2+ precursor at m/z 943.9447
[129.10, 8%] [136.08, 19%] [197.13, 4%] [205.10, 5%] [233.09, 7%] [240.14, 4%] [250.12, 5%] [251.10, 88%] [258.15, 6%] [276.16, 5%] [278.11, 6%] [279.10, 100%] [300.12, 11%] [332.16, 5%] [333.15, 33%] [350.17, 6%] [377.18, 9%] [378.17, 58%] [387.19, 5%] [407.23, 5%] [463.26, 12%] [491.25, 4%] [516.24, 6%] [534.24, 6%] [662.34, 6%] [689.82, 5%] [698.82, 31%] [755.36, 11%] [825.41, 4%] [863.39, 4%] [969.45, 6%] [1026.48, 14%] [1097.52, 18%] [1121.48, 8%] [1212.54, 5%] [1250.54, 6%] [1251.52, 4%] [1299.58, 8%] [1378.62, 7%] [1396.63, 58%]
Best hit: N[Deamidated]YVLPSDAGGSYKEEEK (very strong)
Mods: deamidation on N1 | Calculated mass: 1885.8582 Da | Error: +8.8 ppm | Matched intensity: 82% | Backbone bonds with an ion: 12 of 16 | Measured neutral mass: 1885.875 Da | Order taken from the database: N1-Y2, G10-S11, E16-K17
Marked peaks:
b2 279.10
a2 251.10
b3 378.17
y13 1396.63
y13^2 698.82
Imm-Y 136.08
y10 1097.52
y9 1026.48
a4 463.26
internal-PSD 300.12
y14^2 755.36
y12 1299.58
y1-H2O 129.10
y13-H2O 1378.62
y5 662.34
y8 969.45
y4 534.24
y2-H2O 258.15
a3 350.17
y3-H2O 387.19
y11 1212.54
y2 276.16
y13-H2O^2 689.82
y6 825.41
b4 491.25

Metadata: The sample is from Homo sapiens. The proteins were cleaved with trypsin. Fragmentation by HCD.